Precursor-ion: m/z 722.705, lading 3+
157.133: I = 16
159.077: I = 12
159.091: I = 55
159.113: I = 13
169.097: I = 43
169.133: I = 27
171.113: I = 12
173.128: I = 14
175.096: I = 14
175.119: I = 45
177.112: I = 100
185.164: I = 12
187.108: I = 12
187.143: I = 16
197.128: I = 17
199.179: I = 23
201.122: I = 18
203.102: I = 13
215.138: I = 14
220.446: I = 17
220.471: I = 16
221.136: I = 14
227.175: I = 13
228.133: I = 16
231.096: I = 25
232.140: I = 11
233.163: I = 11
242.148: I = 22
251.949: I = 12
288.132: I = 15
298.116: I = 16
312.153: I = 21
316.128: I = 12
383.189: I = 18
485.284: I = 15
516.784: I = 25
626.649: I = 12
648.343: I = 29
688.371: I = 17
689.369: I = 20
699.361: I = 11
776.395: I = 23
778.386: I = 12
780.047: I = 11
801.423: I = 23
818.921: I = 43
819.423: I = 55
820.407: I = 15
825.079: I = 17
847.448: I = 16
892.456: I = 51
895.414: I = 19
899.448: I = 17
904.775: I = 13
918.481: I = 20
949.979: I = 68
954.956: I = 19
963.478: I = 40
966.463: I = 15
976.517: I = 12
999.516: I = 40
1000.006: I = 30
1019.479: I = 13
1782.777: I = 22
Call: APVDFGYVGIDSILEQMRR
Match confidence: highly likely
Formula: C96H152N26O29S | Matched intensity: 28% | Bonds covered: 6 of 18 | Observed mass: 2165.093 Da | Stretches of unproven order: A1-P2, G6-D11, S12-R18
Assignments:
169.097  b2+
175.119  y1+
312.153  int. PVD
383.189  b4+
516.784  y8++
818.921  y14++
819.423  y14++ isotope
892.456  y15++
949.979  y16++
999.516  y17++

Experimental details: Sample source (organism): Homo sapiens. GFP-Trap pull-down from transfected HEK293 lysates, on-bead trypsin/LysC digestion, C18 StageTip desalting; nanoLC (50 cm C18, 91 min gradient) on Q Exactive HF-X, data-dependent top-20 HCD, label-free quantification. Recorded for this sample: strain: HEK293; material: cell lysate; extract: GFP-Trap affinity pull-down. Protein digestion was performed with trypsin. Mass spectrometer Q Exactive HF-X, fragmentation HCD.